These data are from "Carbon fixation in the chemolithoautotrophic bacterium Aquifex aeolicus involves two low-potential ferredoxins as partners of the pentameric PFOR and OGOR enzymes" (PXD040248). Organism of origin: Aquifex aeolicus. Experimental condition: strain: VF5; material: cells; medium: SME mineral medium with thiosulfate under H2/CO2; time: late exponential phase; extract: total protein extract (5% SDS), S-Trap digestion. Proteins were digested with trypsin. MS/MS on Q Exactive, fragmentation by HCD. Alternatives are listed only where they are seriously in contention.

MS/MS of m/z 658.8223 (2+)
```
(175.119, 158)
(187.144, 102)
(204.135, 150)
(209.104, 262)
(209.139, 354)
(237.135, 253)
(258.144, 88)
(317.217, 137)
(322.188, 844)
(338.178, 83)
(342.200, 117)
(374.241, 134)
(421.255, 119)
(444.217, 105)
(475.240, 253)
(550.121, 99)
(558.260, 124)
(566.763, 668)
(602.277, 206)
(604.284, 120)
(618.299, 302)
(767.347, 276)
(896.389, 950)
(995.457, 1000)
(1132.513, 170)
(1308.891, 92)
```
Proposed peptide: IAHVEYEHYR
Probability correct: 0.99
Also possible: none
Modifications: none
Calculated mass: 1315.6309 Da
Error: -0.7 ppm
Explained intensity: 80%
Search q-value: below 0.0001
Precursor neutral mass: 1315.630 Da
Interpreted peaks: y1 (175.119), internal AH (209.104), internal HV-CO (209.139), internal HV (237.135), b3 (322.188), y2 (338.178), b4 (421.255), y3 (475.240), y8²⁺ (566.763), y9²⁺ (602.277), y4 (604.284), y5 (767.347), y6 (896.389), y7 (995.457), y8 (1132.513)